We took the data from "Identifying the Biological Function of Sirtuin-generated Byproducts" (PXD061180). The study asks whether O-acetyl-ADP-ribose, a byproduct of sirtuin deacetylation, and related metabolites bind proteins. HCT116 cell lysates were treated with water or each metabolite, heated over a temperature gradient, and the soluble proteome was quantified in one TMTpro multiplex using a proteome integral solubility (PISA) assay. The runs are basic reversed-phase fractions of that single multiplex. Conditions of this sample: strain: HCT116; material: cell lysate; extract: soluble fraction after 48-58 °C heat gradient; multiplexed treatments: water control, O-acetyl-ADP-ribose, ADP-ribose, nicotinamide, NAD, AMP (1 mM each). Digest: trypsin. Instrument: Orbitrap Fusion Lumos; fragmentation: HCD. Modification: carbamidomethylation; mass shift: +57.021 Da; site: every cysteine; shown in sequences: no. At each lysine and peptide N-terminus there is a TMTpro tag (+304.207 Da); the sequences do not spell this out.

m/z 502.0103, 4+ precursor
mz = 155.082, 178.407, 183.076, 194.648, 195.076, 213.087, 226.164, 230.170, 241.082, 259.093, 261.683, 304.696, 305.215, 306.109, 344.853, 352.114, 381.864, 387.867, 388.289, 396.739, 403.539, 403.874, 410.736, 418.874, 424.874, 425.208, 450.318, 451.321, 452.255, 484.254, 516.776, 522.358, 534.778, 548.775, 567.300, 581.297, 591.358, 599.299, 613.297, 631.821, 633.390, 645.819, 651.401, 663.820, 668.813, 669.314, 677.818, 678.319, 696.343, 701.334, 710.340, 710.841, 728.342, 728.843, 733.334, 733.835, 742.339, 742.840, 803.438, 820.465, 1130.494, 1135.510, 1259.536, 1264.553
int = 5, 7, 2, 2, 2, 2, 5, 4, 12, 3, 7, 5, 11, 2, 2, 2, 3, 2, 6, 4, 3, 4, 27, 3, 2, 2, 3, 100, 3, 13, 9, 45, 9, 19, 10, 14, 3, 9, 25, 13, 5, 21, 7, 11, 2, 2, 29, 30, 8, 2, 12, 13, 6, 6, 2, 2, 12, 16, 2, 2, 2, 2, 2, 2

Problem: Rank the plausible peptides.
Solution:
1. FRPDM(+15.99)EEEEAK: 99%

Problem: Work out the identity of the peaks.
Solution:
  213.087 PD internal
  226.164 y1^2+
  241.082 EE-H2O internal
  259.093 EE internal
  261.683 y2^2+
  304.696 b2^2+
  305.215 tag ion
  410.736 b4^2+
  451.321 y1
  484.254 b5^2+
  522.358 y2
  548.775 b6^2+
  591.358 b2-NH3
  613.297 b7^2+
  633.390 y3-H2O
  651.401 y3
  668.813 b8-H2O^2+
  669.314 b8-H2O^2+ 13C
  677.818 b8^2+
  678.319 b8^2+ 13C
  733.334 b9-H2O^2+
  733.835 b9-H2O^2+ 13C
  742.339 b9^2+
  742.840 b9^2+ 13C
  803.438 b4-NH3
  820.465 b4

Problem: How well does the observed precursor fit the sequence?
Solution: m/z (calc) = 502.0103; error = +0.1 ppm.

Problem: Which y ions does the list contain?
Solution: y1, y2 and y3.